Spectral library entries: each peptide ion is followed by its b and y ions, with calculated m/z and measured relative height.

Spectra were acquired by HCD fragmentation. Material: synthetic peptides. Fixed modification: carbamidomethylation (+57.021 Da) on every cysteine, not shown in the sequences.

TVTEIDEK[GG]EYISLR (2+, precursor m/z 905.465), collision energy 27
<peaks>
175.1190/14 y1+
201.1234/29 b2+
288.2030/10 y2+
302.1711/10 b3+
375.2350/58 y3+
431.2137/23 b4+
488.3191/17 y4+
544.2977/8 b5+
651.3824/23 y5+
690.3619/18 y10++
754.8832/10 y11++
780.4250/25 y6+
788.3672/7 b7+
805.4070/78 y12++
1022.5629/26 y7+
1151.6055/32 y8+
1159.5477/6 b9+
1266.6324/100 y9+
1379.7166/40 y10+
1435.6951/7 b11+
1508.7592/17 y11+
1609.8068/26 y12+
</peaks>

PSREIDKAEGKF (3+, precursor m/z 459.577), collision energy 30
<peaks>
166.0863/100 y1+
349.6770/41 b6++
351.2027/21 y3+
413.7245/38 b7++
449.2431/25 b8++
454.2478/57 y8++
480.2453/24 y4+
513.7643/14 b9++
542.2751/18 b10++
551.2824/43 y5+
583.3198/25 b5+
606.3226/93 b11++
640.3357/32 y11++
679.3774/17 y6+
698.3468/62 b6+
</peaks>

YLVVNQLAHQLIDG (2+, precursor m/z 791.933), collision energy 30
<peaks>
191.0663/8 y2+
277.1547/100 b2+
304.1503/7 y3+
376.2231/37 b3+
475.2915/5 b4+
519.7902/2 b9++
545.2930/1 y5+
583.8195/21 b10++
589.3344/2 b5+
640.3615/4 b11++
682.3519/7 y6+
717.3930/2 b6+
753.3890/4 y7+
830.4771/1 b7+
866.4730/3 y8+
901.5142/2 b8+
994.5316/1 y9+
1038.5731/2 b9+
1108.5746/10 y10+
1166.6317/7 b10+
1207.6429/10 y11+
1279.7157/10 b11+
1306.7114/7 y12+
</peaks>